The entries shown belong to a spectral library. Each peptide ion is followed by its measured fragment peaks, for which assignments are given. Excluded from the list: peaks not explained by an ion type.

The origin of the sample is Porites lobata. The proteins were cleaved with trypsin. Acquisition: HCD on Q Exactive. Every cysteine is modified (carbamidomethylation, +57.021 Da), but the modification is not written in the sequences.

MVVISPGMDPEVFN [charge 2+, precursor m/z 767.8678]
120.08 = 999 (imm(F)), 133.06 = 525 (y1),
201.12 = 83 (int IS), 203.12 = 247 (a2),
219.15 = 78 (int VF-CO), 227.10 = 171 (int PE),
231.12 = 471 (b2), 247.14 = 95 (int VF),
263.10 = 291 (y2-NH3), 280.13 = 555 (y2),
300.19 = 65 (int VIS), 326.17 = 171 (int PEV),
330.18 = 434 (b3), 342.13 = 119 (int DPE),
401.15 = 430 (int PGMD), 415.27 = 52 (a4),
441.20 = 112 (int DPEV), 443.27 = 71 (b4),
473.24 = 46 (int PEVF), 530.30 = 82 (b5),
588.27 = 61 (y5-NH3), 605.29 = 142 (y5),
627.24 = 171 (int PGMDPE), 930.44 = 63 (b9),
1005.43 = 103 (y9), 1156.54 = 105 (b11)
Confidence: 0.99